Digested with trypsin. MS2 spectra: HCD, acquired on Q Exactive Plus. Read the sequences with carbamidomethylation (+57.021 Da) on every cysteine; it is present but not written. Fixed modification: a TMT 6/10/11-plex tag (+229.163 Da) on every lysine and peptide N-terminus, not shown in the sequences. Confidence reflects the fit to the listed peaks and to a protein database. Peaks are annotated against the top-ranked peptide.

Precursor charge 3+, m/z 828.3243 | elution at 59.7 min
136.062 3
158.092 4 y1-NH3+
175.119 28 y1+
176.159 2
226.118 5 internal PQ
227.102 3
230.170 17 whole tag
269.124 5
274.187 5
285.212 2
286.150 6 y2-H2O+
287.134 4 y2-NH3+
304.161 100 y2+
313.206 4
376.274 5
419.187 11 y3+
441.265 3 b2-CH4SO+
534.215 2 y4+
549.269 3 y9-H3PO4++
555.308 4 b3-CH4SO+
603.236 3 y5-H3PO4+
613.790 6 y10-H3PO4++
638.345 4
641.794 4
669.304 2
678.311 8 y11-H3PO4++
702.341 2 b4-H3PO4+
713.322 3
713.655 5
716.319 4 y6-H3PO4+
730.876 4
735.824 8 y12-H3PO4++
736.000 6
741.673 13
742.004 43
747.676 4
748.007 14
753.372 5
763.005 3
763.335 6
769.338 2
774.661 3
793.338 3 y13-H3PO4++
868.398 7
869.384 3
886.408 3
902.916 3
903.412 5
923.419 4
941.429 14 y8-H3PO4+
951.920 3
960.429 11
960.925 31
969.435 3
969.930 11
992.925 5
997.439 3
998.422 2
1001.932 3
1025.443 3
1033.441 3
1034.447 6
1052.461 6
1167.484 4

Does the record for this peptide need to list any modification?
Yes; oxidation on M1, phosphorylation on T4 and phosphorylation on S13.

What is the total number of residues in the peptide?
It has 17 residues.

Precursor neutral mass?
(m/z − 1.00728) × 3 = 2481.951 Da.

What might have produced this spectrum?
M[+15.9949]QNT[+79.9663]DDEERPQLS[+79.9663]DDER
Match confidence: 99%

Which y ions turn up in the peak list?
y1, y2, y3 and y4.